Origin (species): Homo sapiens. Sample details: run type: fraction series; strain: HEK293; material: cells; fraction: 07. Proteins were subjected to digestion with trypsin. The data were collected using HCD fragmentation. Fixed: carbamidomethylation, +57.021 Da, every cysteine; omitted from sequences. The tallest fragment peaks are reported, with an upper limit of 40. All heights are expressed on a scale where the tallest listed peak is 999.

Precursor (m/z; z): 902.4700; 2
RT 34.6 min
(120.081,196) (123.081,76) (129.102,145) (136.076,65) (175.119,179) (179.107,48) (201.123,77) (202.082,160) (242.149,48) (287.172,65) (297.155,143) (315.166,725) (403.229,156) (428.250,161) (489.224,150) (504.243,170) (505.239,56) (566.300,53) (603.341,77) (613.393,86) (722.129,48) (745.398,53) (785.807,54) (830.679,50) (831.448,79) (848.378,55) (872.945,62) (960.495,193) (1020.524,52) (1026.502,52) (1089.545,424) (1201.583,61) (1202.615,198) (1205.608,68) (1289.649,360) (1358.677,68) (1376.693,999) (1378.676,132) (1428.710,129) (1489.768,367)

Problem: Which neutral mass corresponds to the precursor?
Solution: (m/z − 1.00728) × 2 = 1802.925 Da.

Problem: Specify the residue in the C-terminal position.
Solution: That is arginine (R).

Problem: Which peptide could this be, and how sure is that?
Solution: NSLISSLEEEVSILN(deam)R [99%]

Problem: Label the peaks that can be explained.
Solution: y1 (175.119), int SL (201.123), b2 (202.082), a3 (287.172), b3-H2O (297.155), b3 (315.166), y3 (403.229), b4 (428.250), y5 (603.341), y13²⁺ (745.398), y7 (831.448), y8 (960.495), y9 (1089.545), b11 (1201.583), y10 (1202.615), y11 (1289.649), y12-H2O (1358.677), y12 (1376.693), y13 (1489.768)

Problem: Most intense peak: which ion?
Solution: The identity of the m/z 1376.693 peak is y12: the last 12 residues (SSLEEEVSILNR), charge 1+.

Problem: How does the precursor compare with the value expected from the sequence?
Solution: The expected m/z is 902.4704, making the error -0.4 ppm.

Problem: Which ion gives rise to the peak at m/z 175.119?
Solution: The identity of the m/z 175.119 peak is y1: the last residue (R), charge 1+.

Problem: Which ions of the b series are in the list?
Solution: b2, b3, b4 and b11.